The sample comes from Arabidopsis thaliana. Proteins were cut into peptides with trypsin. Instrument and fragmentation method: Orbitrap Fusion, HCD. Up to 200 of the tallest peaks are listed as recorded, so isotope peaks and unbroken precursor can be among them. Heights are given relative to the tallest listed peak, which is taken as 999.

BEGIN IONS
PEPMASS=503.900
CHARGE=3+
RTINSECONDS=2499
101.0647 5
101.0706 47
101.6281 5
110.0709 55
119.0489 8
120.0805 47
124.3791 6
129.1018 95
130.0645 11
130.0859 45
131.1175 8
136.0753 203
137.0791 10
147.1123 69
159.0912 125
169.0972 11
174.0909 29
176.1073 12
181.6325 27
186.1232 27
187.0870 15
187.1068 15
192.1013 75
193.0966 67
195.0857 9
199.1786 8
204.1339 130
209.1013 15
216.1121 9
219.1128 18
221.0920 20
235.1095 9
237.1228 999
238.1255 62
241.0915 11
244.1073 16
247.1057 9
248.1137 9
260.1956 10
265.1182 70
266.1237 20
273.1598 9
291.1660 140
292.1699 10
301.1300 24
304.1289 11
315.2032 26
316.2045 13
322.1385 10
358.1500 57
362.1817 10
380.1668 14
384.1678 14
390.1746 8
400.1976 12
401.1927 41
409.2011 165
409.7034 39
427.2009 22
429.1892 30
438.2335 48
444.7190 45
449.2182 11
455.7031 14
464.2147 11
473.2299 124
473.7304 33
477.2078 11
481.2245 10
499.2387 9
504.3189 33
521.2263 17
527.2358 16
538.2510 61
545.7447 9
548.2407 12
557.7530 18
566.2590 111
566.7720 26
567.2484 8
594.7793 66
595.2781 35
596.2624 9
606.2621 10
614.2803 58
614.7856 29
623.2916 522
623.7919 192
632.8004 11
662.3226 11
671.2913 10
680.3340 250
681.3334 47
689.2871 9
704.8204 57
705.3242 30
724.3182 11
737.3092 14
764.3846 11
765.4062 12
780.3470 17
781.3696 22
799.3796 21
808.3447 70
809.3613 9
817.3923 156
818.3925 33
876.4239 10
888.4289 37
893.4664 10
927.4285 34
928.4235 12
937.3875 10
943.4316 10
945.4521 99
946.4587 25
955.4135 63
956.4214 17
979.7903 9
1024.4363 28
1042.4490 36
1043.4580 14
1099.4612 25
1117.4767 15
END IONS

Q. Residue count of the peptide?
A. 16 amino acid residues.

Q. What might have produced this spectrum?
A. TYGGWGAHGGGAFSGK
Estimated confidence: 0.99

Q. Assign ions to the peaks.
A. 237.1228 [a2], 623.2916 [y14++], 680.3340 [y8], 136.0753 [immonium Y], 623.7919 [y14++ isotope], 409.2011 [y9++], 817.3923 [y9], 291.1660 [y3], 204.1339 [y2], 159.0912 [immonium W], 473.2299 [y11++], 945.4521 [y11], 129.1018 [y1-H2O], 265.1182 [b2], 147.1123 [y1], 193.0966 [int(YG-CO)], 594.7793 [y13++], 238.1255 [a2 isotope], 614.2803 [y14-H2O++], 358.1500 [int(GGWG)], 704.8204 [y15++], 110.0709 [immonium H], 438.2335 [y4], 681.3334 [y8 isotope], 120.0805 [immonium F], 130.0859 [y1-NH3], 444.7190 [y10++], 409.7034 [y9++ isotope], 888.4289 [y10], 595.2781 [y13++ isotope], 818.3925 [y9 isotope], 473.7304 [y11++ isotope], 705.3242 [y15++ isotope], 614.7856 [y14-H2O++ isotope], 186.1232 [y2-H2O], 946.4587 [y11 isotope], 301.1300 [int(GGW)], 799.3796 [y9-H2O], 266.1237 [int(GAH)], 221.0920 [int(YG)], 557.7530 [y12-NH3++], 219.1128 [int(AF)], 244.1073 [int(GW)], 209.1013 [int(AH)], 187.1068 [y2-NH3], 400.1976 [y9-H2O++], 662.3226 [y8-H2O], 304.1289 [b3-H2O], 292.1699 [y3 isotope], 322.1385 [b3], 137.0791 [immonium Y isotope], 247.1057 [b2-H2O], 235.1095 [int(FS)], 216.1121 [int(GW-CO)], 195.0857 [int(HG)]

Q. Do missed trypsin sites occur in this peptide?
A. Missed cleavages: none.

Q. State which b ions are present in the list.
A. b2 and b3.

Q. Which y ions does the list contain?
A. y1, y2, y3, y4, y8, y9, y10, y11, y13, y14 and y15.